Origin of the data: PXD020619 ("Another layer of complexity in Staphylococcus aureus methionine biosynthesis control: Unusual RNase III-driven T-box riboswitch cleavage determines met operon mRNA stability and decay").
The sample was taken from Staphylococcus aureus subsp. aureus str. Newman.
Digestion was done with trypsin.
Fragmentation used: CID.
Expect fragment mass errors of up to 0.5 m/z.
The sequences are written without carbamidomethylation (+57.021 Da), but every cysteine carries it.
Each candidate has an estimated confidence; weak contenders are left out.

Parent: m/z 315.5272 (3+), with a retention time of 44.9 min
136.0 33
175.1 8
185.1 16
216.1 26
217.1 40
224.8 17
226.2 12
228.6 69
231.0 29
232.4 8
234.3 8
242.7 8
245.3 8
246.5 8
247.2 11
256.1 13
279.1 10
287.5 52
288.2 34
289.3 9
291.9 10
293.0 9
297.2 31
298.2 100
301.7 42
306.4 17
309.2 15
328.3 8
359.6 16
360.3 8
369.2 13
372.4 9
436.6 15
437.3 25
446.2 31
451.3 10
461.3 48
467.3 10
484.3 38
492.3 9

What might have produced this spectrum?
AK(+8.01)LYYLR(+10.01), probability 98%

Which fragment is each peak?
298.2: y2, 461.3: y3, 484.3: b4, 136.0: immonium Y, 437.3: y6^2+, 185.1: y1, 369.2: y5^2+, 242.7: b4^2+

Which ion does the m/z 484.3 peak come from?
Peak at m/z 484.3, assigned b4: the first 4 residues (AKLY), charge 1+.